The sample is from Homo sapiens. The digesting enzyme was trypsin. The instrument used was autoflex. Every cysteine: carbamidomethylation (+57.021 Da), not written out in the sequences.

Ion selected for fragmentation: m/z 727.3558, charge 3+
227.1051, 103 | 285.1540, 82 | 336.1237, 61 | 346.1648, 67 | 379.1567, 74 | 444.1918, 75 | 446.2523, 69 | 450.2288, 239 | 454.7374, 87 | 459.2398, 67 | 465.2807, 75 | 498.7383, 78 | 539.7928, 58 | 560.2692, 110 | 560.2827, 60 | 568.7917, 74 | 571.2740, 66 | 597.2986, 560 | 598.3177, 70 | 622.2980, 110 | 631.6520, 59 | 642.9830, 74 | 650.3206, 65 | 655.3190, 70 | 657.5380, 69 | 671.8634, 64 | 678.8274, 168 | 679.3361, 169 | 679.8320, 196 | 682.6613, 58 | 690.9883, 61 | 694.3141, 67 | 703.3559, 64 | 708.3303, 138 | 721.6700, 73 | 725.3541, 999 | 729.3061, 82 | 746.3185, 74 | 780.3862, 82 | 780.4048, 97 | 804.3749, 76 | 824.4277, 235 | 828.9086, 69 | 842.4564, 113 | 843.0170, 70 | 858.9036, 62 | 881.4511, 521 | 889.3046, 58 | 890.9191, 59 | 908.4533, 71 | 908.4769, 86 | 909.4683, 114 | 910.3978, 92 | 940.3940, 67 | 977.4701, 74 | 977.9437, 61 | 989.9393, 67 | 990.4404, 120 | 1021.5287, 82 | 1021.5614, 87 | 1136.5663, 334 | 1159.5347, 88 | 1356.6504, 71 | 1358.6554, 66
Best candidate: LLTHWEQLDYGVQFTSSR
Confidence: 99%
Precursor mass error: -11.1 ppm
From protein: ORM1-like protein 1 (ORMDL1, Q9P0S3)
Position in protein: 82-99
Residues the ladder does not order: T3-H4, W5-E6, T15-R18
Peaks accounted for:
- 725.3541: y6
- 597.2986: y5
- 881.4511: y8
- 1136.5663: b9
- 450.2288: y4
- 824.4277: y7
- 678.8274: b11^2+
- 708.3303: y6-NH3
- 780.4048: b6
- 1159.5347: y10
- 1021.5614: b8
- 454.7374: b7^2+
- 285.1540: internal-GVQ
- 465.2807: b4
- 977.4701: y16^2+
- 568.7917: b9^2+
- 1356.6504: b11
- 908.4533: b7
- 571.2740: y10-H2O^2+
- 650.3206: b10^2+
- 560.2827: b9-NH3^2+